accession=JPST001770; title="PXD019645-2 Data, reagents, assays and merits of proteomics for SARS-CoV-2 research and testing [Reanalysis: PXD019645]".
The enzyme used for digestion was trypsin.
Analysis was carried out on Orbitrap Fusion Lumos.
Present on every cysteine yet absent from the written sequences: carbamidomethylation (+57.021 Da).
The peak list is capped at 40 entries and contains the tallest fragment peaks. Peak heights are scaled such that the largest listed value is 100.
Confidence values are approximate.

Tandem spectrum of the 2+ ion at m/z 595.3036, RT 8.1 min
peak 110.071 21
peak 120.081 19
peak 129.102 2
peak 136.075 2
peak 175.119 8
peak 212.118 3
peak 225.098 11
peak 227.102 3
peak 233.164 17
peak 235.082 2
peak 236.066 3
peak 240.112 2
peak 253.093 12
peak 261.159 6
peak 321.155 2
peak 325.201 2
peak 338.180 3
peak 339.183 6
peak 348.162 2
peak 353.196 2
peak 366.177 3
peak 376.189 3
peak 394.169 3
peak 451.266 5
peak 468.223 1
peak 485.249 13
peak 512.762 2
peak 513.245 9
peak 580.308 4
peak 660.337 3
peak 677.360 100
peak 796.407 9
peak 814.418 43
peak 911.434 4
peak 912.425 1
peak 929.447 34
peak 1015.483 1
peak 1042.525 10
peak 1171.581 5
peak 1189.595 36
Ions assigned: 175.119 -> y1+ +R; 338.180 -> y2+ +Y; 451.266 -> y3+ +I; 580.308 -> y4+ +E; 677.360 -> y5+ +P; 339.183 -> y5++; 814.418 -> y6+ +H; 929.447 -> y7+ +D; 1042.525 -> y8+ +L; 261.159 -> b2+ +FL; 376.189 -> b3+ +D; 513.245 -> b4+ +H; 1015.483 -> b8+; 321.155 -> y2-NH3+; 660.337 -> y5-NH3+; 796.407 -> y6-H2O+; 911.434 -> y7-H2O+; 912.425 -> y7-NH3+; 512.762 -> y8-H2O++; 233.164 -> a2+; 485.249 -> a4+; 1189.595 -> prec+; 225.098 -> DH-CO internal; 227.102 -> PE internal; 253.093 -> DH internal; 366.177 -> LDH internal; 110.071 -> H immonium; 120.081 -> F immonium; 136.075 -> Y immonium
Peptide candidates: {"FLDHPEIYR": "99%"}
Modified residues: none
Formula: C56H80N14O15
Monoisotopic mass: 1188.5928 Da
Precursor error: -0.1 ppm
Bonds covered: 8 of 8